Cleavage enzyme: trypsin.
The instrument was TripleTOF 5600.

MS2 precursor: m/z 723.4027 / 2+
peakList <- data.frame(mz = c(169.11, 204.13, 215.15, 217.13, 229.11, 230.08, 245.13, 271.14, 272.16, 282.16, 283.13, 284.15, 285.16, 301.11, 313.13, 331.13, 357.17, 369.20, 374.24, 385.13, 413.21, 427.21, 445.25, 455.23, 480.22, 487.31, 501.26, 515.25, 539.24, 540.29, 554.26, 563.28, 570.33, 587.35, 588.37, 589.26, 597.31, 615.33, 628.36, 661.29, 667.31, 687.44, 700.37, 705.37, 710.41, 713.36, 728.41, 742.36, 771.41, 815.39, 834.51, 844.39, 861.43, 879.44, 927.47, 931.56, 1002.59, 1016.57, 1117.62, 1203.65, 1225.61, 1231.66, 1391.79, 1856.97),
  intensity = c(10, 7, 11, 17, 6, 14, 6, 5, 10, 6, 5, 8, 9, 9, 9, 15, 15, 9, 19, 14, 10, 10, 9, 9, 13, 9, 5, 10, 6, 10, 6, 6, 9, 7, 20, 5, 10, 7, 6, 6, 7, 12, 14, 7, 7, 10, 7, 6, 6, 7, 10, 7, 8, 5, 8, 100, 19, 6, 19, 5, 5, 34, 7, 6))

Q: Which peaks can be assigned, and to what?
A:
ion	m/z
y2	204.13
internal-TLG	272.16
y4	374.24
b5	515.25
y6	588.37
y7	687.44
y8	834.51
y9	931.56
y10	1002.59
y11	1117.62
y12	1231.66

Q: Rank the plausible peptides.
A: LTNDAPFVTLGLGK
How sure: secure, 99%

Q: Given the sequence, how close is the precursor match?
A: From the calculated m/z, 723.4036, an error of -1.2 ppm follows.

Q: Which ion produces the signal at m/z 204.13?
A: That peak, m/z 204.13, is y2: the last 2 residues (GK), charge 1+.

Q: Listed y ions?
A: y2, y4, y6, y7, y8, y9, y10, y11 and y12.

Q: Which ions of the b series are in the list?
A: b5.